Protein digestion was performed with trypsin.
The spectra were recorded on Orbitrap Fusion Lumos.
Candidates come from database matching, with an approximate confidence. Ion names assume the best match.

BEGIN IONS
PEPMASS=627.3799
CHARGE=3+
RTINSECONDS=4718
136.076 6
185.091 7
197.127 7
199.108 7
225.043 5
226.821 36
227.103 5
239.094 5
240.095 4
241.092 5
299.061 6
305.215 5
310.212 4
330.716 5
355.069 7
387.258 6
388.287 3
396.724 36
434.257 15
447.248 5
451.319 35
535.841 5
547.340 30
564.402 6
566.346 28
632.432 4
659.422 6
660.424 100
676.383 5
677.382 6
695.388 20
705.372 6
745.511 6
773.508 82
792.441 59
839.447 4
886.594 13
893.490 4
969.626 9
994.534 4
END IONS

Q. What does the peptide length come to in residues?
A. It contains 11 residues.

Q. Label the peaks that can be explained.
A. 199.108 [TP internal]; 227.103 [PE internal]; 305.215 [intact tag]; 396.724 [y4^2+]; 434.257 [b1]; 447.248 [y5^2+]; 451.319 [y1]; 547.340 [b2]; 566.346 [y2]; 632.432 [a3]; 660.424 [b3]; 677.382 [y3-H2O]; 695.388 [y3]; 745.511 [a4]; 773.508 [b4]; 792.441 [y4]; 886.594 [b5]; 893.490 [y5]; 969.626 [b6-H2O]; 994.534 [y6]

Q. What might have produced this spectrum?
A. (tmtpro)-EILIITTPEDK(tmtpro)
Certainty: very strong

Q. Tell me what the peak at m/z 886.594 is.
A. The ion b5 accounts for m/z 886.594: the first 5 residues (EILII), charge 1+.

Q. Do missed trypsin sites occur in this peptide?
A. Missed cleavages: none.